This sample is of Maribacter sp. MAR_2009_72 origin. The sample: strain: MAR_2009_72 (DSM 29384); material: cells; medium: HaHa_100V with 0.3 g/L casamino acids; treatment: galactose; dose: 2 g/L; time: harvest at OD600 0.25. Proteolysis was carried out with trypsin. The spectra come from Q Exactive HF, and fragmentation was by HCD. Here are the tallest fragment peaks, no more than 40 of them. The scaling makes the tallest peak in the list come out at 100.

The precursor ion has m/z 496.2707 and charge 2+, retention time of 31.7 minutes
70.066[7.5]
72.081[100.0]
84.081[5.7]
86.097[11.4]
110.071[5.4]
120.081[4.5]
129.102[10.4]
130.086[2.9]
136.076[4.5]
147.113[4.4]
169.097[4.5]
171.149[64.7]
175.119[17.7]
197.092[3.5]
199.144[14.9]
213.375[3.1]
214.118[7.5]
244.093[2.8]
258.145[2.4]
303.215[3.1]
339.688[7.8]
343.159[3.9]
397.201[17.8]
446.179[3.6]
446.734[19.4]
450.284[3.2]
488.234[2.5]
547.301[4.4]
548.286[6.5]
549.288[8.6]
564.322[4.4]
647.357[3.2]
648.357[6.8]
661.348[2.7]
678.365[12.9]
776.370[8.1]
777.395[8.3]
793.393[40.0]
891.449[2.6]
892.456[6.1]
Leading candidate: VVDNNFKR (prob. 0.99)
Modifications: none | Formula: C43H70N14O13 | Calculated mass: 990.5247 Da | Explained intensity: 74% | Bond coverage: 7 of 7 | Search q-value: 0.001 | Source protein: Asparagine--tRNA ligase (asnS, A0ABY0USP5) | Residues: 309-316 | Neutral mass: 990.527 Da | Order not fixed by the main ion series: none
Assigned peaks:
70.066[7.5] (unassigned)
72.081[100.0] (imm(V))
84.081[5.7] (imm(K-NH3))
86.097[11.4] (unassigned)
110.071[5.4] (unassigned)
120.081[4.5] (imm(F))
129.102[10.4] (unassigned)
130.086[2.9] (unassigned)
136.076[4.5] (unassigned)
147.113[4.4] (unassigned)
169.097[4.5] (unassigned)
171.149[64.7] (a2)
175.119[17.7] (y1)
197.092[3.5] (unassigned)
199.144[14.9] (b2)
213.375[3.1] (unassigned)
214.118[7.5] (unassigned)
244.093[2.8] (unassigned)
258.145[2.4] (unassigned)
303.215[3.1] (y2)
339.688[7.8] (y5++)
343.159[3.9] (unassigned)
397.201[17.8] (y6++)
446.179[3.6] (unassigned)
446.734[19.4] (y7++)
450.284[3.2] (y3)
488.234[2.5] (unassigned)
547.301[4.4] (y4-NH3)
548.286[6.5] (unassigned)
549.288[8.6] (unassigned)
564.322[4.4] (y4)
647.357[3.2] (unassigned)
648.357[6.8] (unassigned)
661.348[2.7] (y5-NH3)
678.365[12.9] (y5)
776.370[8.1] (y6-NH3)
777.395[8.3] (unassigned)
793.393[40.0] (y6)
891.449[2.6] (unassigned)
892.456[6.1] (y7)